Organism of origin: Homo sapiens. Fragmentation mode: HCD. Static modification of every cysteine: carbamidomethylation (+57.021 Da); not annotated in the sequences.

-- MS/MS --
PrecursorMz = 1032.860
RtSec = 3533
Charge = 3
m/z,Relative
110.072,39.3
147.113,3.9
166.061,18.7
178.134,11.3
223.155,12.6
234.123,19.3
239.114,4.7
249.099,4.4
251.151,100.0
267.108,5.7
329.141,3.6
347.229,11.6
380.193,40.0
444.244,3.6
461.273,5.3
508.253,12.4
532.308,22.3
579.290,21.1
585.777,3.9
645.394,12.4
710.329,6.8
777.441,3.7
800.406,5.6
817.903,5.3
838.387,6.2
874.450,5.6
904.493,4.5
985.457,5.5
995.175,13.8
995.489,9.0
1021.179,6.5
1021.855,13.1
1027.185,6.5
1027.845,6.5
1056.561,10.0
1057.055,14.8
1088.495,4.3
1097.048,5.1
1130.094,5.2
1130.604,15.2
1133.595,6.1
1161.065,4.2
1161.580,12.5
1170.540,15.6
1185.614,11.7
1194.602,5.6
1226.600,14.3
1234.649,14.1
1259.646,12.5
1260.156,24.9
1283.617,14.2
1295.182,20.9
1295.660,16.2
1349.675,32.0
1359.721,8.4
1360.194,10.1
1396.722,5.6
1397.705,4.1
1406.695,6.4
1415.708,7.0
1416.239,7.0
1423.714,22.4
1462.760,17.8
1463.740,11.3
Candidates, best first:
  LHEQAMQFGQLLTHLDTTQQMIANSLK	firm
Mods: none
Calculated monoisotopic mass: 3095.5532 Da
Explained intensity: 71%
Bond coverage: 22 of 26
Source protein: Dynactin subunit 2 (DCTN2, Q13561)
Residues whose order the peaks leave open: L1-H2, G9-Q10, T18-Q19, S25-L26
Peak identities:
mz,ion
147.113,y1 +K
347.229,y3 +SL
461.273,y4 +N
532.308,y5 +A
645.394,y6 +I
904.493,y8 +QM
1133.595,y10 +TQ
1234.649,y11 +T
1349.675,y12 +D
1462.760,y13 +L
800.406,y14^2 +H
1056.561,y19^2
1130.094,y20^2 +F
1259.646,y22^2 +MQ
1423.714,y25^2 +EQA
251.151,b2 +LH
380.193,b3 +E
508.253,b4 +Q
579.290,b5 +A
710.329,b6 +M
838.387,b7 +Q
985.457,b8 +F
1170.540,b10 +GQ
585.777,b10^2
1283.617,b11 +L
1396.722,b12 +L
817.903,b14^2 +TH
874.450,b15^2 +L
1097.048,b19^2
1161.065,b20^2 +Q
1226.600,b21^2 +M
444.244,y4-17
1185.614,y21-17^2
223.155,a2
1027.185,parent-17^3
239.114,TH internal
249.099,HE-18 internal
267.108,HE internal
110.072,immonium H
1057.055,y19^2+i
1260.156,y22^2+i